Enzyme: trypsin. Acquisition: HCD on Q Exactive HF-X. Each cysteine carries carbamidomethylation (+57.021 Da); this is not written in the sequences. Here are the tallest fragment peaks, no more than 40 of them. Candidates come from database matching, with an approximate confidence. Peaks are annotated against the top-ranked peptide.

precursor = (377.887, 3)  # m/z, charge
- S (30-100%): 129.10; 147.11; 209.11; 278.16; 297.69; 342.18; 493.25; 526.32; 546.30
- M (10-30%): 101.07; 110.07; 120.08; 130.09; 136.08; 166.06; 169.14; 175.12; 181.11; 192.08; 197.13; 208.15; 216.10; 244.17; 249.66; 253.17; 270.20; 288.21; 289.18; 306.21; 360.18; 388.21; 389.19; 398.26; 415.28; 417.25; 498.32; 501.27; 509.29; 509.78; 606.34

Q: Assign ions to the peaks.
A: y(1) = 147.11, y(2) = 278.16, y(4) = 493.25, y(5) = 606.34, y(8)²⁺ = 509.78, b(2) = 270.20, b(3) = 398.26, b(4) = 526.32, y(1)-H2O = 129.10, y(1)-NH3 = 130.09, y(3)-H2O = 388.21, y(3)-NH3 = 389.19, y(8)-NH3²⁺ = 501.27, b(2)-NH3 = 253.17, b(4)-NH3 = 509.29, a(4) = 498.32, internal SQ = 216.10, imm(Q) = 101.07

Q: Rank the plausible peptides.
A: {"IRQQLSQMK": "99%"}

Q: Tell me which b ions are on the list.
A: b2, b3 and b4.

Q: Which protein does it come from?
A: Large ribosomal subunit protein bL35 (rpmI, A0A2R7ZZ79, Carnobacterium divergens), residues 58 to 66; it is shared, with other genes numbering 1.